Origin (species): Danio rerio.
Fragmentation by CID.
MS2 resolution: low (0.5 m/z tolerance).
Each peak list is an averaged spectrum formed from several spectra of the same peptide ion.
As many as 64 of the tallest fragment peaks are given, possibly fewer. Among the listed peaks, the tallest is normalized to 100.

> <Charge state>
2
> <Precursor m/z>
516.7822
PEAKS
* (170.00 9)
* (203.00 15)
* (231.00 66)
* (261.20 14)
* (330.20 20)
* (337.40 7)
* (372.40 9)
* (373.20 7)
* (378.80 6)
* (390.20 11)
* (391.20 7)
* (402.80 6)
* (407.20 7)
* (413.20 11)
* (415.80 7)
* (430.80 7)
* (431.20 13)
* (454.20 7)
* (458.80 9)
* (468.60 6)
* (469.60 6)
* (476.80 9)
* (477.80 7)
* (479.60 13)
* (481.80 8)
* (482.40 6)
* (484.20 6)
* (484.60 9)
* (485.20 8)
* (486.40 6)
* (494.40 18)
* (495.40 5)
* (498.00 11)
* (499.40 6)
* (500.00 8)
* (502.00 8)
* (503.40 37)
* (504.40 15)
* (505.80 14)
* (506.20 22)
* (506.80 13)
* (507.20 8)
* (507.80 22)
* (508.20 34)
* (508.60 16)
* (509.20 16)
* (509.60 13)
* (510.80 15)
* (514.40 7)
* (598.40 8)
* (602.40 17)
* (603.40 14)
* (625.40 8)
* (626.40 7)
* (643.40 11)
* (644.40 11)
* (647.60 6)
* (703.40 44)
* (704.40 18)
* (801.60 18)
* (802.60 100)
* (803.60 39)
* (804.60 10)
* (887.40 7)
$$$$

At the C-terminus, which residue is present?
It is lysine (K).

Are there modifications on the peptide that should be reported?
No reportable modification.

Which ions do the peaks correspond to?
y2 +NK at 261.20 | y3 +E at 390.20 | y4 +L at 503.40 | y5 +V at 602.40 | y6 +T at 703.40 | y7 +V at 802.60 | b2 +TE at 231.00 | b3 +V at 330.20 | b4 +T at 431.20 | b6 +VL at 643.40 | b4-H2O at 413.20 | b6-H2O at 625.40 | precursor-H2O²⁺ at 508.20 | y4 isotope at 504.40 | y6 isotope at 704.40 | y7 isotope at 803.60

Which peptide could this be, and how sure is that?
TEVTVLENK (confident)

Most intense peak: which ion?
The identity of the m/z 802.60 peak is y7: the last 7 residues (VTVLENK), charge 1+.

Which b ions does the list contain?
b2, b3, b4 and b6.